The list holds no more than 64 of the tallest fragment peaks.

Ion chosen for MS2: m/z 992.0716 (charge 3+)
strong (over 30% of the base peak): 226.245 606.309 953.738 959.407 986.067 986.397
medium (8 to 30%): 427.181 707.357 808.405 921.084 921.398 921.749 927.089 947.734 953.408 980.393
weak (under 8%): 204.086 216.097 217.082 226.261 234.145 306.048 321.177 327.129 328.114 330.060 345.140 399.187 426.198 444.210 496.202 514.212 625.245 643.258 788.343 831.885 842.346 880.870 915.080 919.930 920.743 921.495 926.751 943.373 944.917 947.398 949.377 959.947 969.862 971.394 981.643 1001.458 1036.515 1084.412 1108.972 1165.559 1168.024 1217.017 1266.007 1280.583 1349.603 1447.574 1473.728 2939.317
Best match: QSEVSEAEEKS(+79.97)DKS(+79.97)DEDLTTPSTSSK (0.99)
Mods: phosphorylation on S11 and phosphorylation on S14
Formula: C112H186N30O60P2
Precursor mass error: +1.0 ppm
Backbone bonds with an ion: 14 of 25
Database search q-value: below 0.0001
Precursor neutral mass: 2973.193 Da
Stretches of unproven order: Q1-S2, S5-D12, P21-T23, S25-K26
Matched peaks: b2 216.10, SE internal 217.08, y2 234.15, y3 321.18, b3-H2O 327.13, b3-NH3 328.11, b3 345.14, b4-H2O 426.20, b4-NH3 427.18, b4 444.21, b5-NH3 514.21, y6 606.31, b6-NH3 643.26, y7 707.36, y14++ 788.34, y8 808.41, b8-H2O 842.35, y9 921.50, p-H3PO4+++ 959.41, b9-H2O 971.39, p-H2O+++ 986.07, p-NH3+++ 986.40, y10 1036.52, y20-H3PO4++ 1108.97, y11 1165.56, y22-H3PO4++ 1217.02, y22++ 1266.01, y12 1280.58, y13-H3PO4 1349.60, y13 1447.57

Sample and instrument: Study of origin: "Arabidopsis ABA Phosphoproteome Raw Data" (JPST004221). Origin (species): Arabidopsis thaliana. Sample details: strain: Col-0; genotype: wild type; material: root; treatment: abscisic acid (ABA); dose: 50 µM; time: 0 min; extract: phosphopeptide enrichment (HAMMOC). Digest: trypsin. Note that the data were acquired on Q Exactive with HCD fragmentation.